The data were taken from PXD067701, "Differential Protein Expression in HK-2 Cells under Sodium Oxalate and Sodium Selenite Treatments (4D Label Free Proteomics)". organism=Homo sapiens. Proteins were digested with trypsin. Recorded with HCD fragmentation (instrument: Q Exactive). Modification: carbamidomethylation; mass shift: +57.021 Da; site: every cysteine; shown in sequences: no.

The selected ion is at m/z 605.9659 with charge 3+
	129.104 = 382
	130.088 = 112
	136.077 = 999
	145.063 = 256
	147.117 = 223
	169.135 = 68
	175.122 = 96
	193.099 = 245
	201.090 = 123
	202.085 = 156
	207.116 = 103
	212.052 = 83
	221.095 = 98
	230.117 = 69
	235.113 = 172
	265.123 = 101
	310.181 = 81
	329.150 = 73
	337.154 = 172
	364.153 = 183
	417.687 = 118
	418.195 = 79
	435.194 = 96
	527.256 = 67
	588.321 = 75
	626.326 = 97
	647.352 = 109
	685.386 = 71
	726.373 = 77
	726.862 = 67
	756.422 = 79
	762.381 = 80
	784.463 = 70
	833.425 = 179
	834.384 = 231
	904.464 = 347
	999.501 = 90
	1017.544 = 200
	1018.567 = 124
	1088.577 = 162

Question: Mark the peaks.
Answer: y1 +K at 147.117 | y2 +Y at 310.181 | y5 +HTV at 647.352 | y6 +D at 762.381 | y7 +A at 833.425 | y8 +A at 904.464 | y9 +L at 1017.544 | y10 +A at 1088.577 | y11^2+ +Y at 626.326 | y13^2+ +AE at 726.373 | b2 +SG at 145.063 | b3 +G at 202.085 | y1-18 at 129.104 | y1-17 at 130.088 | GY-28 internal at 193.099 | AE internal at 201.090 | GY internal at 221.095 | YAE internal at 364.153 | AEYA internal at 435.194 | imm. Y at 136.077

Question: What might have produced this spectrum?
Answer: SGGYAEYALAADHTVYK
Estimated confidence: near certain
Other contenders: -